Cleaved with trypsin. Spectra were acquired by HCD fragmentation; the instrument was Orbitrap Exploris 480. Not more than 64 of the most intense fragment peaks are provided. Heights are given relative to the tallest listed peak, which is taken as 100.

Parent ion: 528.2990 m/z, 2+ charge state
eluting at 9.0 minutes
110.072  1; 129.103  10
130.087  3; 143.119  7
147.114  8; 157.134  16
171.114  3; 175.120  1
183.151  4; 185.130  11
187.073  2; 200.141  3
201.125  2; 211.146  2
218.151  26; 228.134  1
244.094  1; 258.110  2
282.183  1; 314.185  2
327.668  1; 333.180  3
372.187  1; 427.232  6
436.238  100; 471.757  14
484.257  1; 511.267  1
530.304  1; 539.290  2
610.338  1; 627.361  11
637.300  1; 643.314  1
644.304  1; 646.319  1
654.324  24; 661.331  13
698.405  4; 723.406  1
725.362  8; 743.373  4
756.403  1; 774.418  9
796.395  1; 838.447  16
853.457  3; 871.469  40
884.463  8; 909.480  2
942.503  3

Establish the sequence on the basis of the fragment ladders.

The precursor has m/z 528.2990 and charge 2+, which gives a neutral mass of 1054.583 Da.

Starting from water plus a proton (19.018), the y series reads from the C-terminus:
y1 147.114: +128.096 = K
y2 218.151: +71.037 = A
y3 333.180: +115.029 = D
y 661.331: +328.151 = an open gap
y 774.418: +113.087 = L/I
y 871.469: +97.051 = P
y 942.503: +71.034 = A
The gap from the last y ion to the whole peptide (MH+) is 113.09, which corresponds to L/I

b series | from N-terminus | start H+ (1.007):
b2 185.130: +184.123 = a gap (could be A + L/I, in either order)
b3 282.183: +97.053 = P
b 838.447: +556.264 = an open gap
b 909.480: +71.033 = A
Gap between the last b ion and the whole peptide (MH+, less water): 128.10 = K

The steps fix LAPL(328.151 Da)DAK, where a mass stands for residues that they leave open. Mass does not tell L from I, so L stands for either.

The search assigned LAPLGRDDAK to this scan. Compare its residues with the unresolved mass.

GRD accounts for the 328.151 gap (calc. 328.150).
Peptide mass: 1054.577 Da (calculated).

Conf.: 99%
Identified fragments: 129.103 [y1-H2O], 130.087 [y1-NH3], 143.119 [int LG-CO], 147.114 [y1], 157.134 [a2], 171.114 [int LG], 183.151 [int PL-CO], 185.130 [b2], 187.073 [int DA], 200.141 [y2-H2O], 201.125 [y2-NH3], 211.146 [int PL], 218.151 [y2], 282.183 [b3], 333.180 [y3], 427.232 [y8-H2O^2], 436.238 [y8^2], 471.757 [y9^2], 643.314 [y6-H2O], 644.304 [y6-NH3], 654.324 [int PLGRDD], 661.331 [y6], 756.403 [y7-H2O], 774.418 [y7], 838.447 [b8], 853.457 [y8-H2O], 871.469 [y8], 909.480 [b9], 942.503 [y9]